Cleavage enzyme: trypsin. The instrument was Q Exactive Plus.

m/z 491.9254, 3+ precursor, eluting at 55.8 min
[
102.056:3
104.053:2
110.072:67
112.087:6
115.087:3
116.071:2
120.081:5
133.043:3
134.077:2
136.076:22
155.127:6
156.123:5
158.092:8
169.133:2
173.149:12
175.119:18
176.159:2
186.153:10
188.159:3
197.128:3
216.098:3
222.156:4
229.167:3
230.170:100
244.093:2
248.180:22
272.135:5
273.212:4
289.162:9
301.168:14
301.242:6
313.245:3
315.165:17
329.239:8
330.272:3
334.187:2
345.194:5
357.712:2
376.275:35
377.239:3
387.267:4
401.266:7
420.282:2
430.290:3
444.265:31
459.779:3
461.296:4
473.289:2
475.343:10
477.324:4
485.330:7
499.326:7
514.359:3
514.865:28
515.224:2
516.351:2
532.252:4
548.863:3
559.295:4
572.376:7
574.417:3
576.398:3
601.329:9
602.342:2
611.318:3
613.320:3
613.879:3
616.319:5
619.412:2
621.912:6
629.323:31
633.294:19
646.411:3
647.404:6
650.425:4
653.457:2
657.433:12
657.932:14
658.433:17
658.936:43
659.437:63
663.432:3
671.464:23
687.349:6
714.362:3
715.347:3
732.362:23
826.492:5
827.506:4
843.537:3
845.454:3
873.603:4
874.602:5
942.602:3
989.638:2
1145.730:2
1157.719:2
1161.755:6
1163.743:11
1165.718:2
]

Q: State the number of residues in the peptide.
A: The peptide has 10 residues.

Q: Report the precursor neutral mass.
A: Evaluating 3 × (m/z − 1.00728) gives 1472.754 Da.

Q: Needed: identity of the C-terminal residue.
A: Arginine, R.

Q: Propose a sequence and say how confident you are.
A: [TMT6plex]-FDHIVTNENR - confident, 99%

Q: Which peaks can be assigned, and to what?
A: immonium E 102.056, immonium H 110.072, immonium R-NH3 112.087, immonium F 120.081, y1-NH3 158.092, y1 175.119, whole tag 230.170, y2-NH3 272.135, y2 289.162, b3++ 315.165, b1 377.239, y4-NH3 515.224, y4 532.252, a3 601.329, b3-H2O 611.318, b3 629.323, y5 633.294, y6 732.362, y7 845.454

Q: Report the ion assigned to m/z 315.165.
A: m/z 315.165 is b3++: the first 3 residues (FDH), charge 2+.